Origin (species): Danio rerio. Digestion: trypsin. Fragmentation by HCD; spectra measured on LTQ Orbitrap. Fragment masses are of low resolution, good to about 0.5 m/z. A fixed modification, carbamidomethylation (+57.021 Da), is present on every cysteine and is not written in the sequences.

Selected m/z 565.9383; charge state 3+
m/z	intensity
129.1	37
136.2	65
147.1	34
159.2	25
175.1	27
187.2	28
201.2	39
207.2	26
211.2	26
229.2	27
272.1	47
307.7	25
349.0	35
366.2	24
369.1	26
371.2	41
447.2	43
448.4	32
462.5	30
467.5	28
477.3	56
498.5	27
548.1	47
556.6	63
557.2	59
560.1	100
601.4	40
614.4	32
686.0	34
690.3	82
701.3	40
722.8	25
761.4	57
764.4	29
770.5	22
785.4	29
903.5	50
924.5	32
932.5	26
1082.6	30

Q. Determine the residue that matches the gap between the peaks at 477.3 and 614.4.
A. A residue mass of 137.1, that of histidine (H), matches the observed gap of 137.1.

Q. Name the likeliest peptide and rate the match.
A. SFRPIYCASHQSSR [almost certain]

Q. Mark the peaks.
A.
136.2 imm. Y
175.1 y1
187.2 b3-H2O++
207.2 a2
307.7 y5++
349.0 y3
366.2 y9+++
477.3 y4
498.5 b8++
548.1 y9++
560.1 p-H2O+++
601.4 b5
614.4 y5
701.3 y6
722.8 y12-NH3++ or y12-H2O++
761.4 b13++
764.4 b6
924.5 b7
932.5 y8
1082.6 b9

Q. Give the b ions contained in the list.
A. b5, b6, b7, b8, b9 and b13.

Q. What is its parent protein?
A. Crystallin, beta A1, like 1 (cryba1l1, A0A8M1N5I8), residues 105 to 118.

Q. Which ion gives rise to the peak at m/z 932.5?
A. It is y8 at m/z 932.5: the last 8 residues (CASHQSSR), charge 1+.

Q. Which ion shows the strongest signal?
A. That's p-H2O+++ at m/z 560.1, in other words the whole peptide after loss of water.